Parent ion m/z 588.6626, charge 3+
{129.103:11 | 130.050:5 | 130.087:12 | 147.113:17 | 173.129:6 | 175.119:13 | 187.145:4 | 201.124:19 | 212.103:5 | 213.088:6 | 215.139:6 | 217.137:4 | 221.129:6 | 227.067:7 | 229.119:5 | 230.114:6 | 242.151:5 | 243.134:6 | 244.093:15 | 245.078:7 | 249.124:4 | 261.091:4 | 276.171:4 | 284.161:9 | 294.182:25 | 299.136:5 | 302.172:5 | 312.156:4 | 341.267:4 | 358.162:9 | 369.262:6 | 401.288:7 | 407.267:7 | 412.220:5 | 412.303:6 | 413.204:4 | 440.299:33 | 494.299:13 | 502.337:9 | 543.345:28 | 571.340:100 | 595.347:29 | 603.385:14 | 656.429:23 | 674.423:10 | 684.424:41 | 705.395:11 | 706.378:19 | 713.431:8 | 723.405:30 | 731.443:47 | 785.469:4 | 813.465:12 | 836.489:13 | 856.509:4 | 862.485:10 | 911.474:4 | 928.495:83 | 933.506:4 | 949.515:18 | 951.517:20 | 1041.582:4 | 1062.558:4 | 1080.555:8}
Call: RLVAMLEDIQTSLFK
Probability correct: 99%
PTMs: none; Formula: C79H134N20O23S; Calculated mass: 1762.9651 Da; Bond coverage: 12 of 14; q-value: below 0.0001; Taxon: Dicentrarchus labrax; Observed mass: 1762.966 Da; Order not shown by the fragments: R1-V3
Interpreted peaks: 129.10: y1-H2O; 130.09: y1-NH3; 147.11: y1; 173.13: internal SL-CO; 201.12: internal SL; 212.10: internal QT-H2O; 215.14: internal LE-CO; 227.07: internal ED-H2O; 229.12: internal DI; 230.11: internal QT; 242.15: internal IQ; 243.13: internal LE; 245.08: internal ED; 276.17: y2-H2O; 284.16: internal TSL-H2O; 294.18: y2; 302.17: internal TSL; 341.27: a3; 358.16: internal LED; 369.26: b3; 407.27: y3; 412.30: a4; 440.30: b4; 494.30: y4; 543.35: a5; 571.34: b5; 595.35: y5; 656.43: a6; 684.42: b6; 705.40: y6-H2O; 706.38: y6-NH3; 723.41: y6; 785.47: a7; 813.47: b7; 836.49: y7; 911.47: b8-NH3; 928.50: b8; 933.51: y8-H2O; 951.52: y8; 1041.58: b9; 1062.56: y9-H2O; 1080.56: y9

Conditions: Species sampled: Dicentrarchus labrax. The sample: material: liver; time: 85 days of feeding. Enzymatic digestion was performed using trypsin. Instrument of acquisition: Q Exactive.